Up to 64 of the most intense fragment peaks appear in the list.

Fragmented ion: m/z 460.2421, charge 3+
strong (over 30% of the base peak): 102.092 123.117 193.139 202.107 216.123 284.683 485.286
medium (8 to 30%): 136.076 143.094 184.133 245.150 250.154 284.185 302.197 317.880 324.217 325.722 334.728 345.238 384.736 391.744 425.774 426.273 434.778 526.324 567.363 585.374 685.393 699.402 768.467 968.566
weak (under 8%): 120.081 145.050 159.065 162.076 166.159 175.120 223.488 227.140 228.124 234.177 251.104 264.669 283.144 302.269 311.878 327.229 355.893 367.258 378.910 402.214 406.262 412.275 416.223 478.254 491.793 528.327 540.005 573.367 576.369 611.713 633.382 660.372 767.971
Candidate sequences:
1. YFLASHSVELGR (very likely, 90%)
Formula: C63H95N17O18; Monoisotopic mass: 1377.7041 Da; Precursor mass error: +0.3 ppm; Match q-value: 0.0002; Protein's organism: Ectocarpus siliculosus; Observed mass: 1377.704 Da
Assigned peaks: 120.081 is F immonium; 136.076 is Y immonium; 175.120 is y1; 283.144 is a2; 478.254 is y9++; 660.372 is y6

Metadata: The sample is from Ectocarpus siliculosus. Conditions of this sample: strain: Ec32; material: histones from isolated nuclei; extract: acid-extracted histones, SDS-PAGE gel band, protease digest. Proteins were subjected to digestion with trypsin. Acquisition details: instrument Q Exactive HF-X, fragmentation HCD.